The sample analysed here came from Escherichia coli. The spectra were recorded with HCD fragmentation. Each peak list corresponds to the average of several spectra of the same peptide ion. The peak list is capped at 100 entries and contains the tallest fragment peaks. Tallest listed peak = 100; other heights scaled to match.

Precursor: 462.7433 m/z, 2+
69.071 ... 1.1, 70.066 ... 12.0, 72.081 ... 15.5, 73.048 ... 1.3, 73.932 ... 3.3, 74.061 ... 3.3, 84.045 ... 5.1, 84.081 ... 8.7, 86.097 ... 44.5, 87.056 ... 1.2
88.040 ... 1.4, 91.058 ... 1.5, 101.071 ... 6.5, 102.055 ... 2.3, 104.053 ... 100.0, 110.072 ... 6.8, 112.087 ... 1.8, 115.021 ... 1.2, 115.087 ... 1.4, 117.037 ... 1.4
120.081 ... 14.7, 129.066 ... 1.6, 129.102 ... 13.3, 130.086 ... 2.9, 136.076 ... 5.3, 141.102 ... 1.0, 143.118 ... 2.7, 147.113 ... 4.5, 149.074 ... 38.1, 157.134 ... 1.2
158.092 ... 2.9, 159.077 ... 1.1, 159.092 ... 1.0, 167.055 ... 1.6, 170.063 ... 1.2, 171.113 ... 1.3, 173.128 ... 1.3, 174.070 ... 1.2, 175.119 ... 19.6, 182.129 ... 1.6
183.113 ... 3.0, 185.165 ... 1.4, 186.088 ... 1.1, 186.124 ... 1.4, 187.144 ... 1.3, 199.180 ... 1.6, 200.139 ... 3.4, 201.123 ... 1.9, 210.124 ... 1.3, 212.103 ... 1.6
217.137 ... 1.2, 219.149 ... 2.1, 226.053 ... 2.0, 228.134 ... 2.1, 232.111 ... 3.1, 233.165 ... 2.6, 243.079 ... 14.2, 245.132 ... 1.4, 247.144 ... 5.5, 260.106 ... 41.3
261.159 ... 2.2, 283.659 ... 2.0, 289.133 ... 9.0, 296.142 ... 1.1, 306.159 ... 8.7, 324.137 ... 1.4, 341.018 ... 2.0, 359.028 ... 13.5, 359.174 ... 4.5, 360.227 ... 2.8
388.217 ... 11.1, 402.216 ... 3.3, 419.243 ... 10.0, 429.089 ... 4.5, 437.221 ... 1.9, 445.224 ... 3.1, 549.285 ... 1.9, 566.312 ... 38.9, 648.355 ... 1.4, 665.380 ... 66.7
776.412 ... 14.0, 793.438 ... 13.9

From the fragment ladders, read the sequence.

For the precursor at m/z 462.7433 in charge state 2+, the neutral mass is 923.472 Da.

The y ladder begins at 19.018 (water plus a proton) and is read from the C-terminus:
y1 175.119: +156.101 = R
y2 306.159: +131.040 = M
y3 419.243: +113.084 = L/I
y4 566.312: +147.069 = F
y5 665.380: +99.068 = V
y6 793.438: +128.058 = Q
MH+ - last y ion: 131.04 = M

Starting from a proton (1.007), the b series reads from the N-terminus:
b2 260.106: +259.099 = a gap consistent with C + R, or M + Q
b3 359.174: +99.068 = V

The spectrum is assigned to MQVFIMR, calculated mass 923.472 Da. Telling L from I takes more than these masses.

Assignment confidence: 0.99
Labelled peaks:
y1: 175.119
y2: 306.159
y3: 419.243
y4: 566.312
y4 2+: 283.659
y5: 665.380
y6: 793.438
b2: 260.106
b3: 359.174
y1-NH3: 158.092
y2-NH3: 289.133
y3-NH3: 402.216
y4-NH3: 549.285
y5-NH3: 648.355
y6-NH3: 776.412
b2-NH3: 243.079
a2: 232.111
internal-QV-CO: 200.139
internal-IM-CO: 217.137
internal-VF-CO: 219.149
internal-QV: 228.134
internal-FI-CO: 233.165
internal-IM: 245.132
internal-VF: 247.144
internal-FI: 261.159
internal-VFI: 360.227
immonium V: 72.081
immonium Q-NH3: 84.045
immonium L/I: 86.097
immonium Q: 101.071
immonium M: 104.053
immonium R-NH3: 112.087
immonium F: 120.081